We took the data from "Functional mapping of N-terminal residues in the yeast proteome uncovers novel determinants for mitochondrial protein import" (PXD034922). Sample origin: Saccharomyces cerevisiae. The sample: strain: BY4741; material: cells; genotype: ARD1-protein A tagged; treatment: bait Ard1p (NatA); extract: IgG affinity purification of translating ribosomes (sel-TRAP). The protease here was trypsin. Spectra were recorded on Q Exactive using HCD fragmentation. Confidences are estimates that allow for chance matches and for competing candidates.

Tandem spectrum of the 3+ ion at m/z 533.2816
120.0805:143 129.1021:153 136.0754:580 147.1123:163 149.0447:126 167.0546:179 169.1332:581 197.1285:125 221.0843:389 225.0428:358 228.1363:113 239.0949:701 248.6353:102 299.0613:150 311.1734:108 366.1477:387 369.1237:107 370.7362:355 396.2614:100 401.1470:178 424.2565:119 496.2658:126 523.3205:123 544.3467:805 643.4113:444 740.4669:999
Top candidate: MAYYSEIPVGGLVAK
Probability correct: 0.90
Other candidates: none found
Modified residues: none
Molecular formula: C74H116N16O21S
Backbone bonds with an ion: 5 of 14
Species: Saccharomyces cerevisiae
Fragment annotation:
mz,ion
129.1021,y1-H2O
136.0754,imm Y
147.1123,y1
169.1332,internal PV-CO
197.1285,internal PV
311.1734,internal PVGG
366.1477,b3
370.7362,y8^2+
424.2565,internal PVGGL
523.3205,internal PVGGLV
544.3467,y6
643.4113,y7
740.4669,y8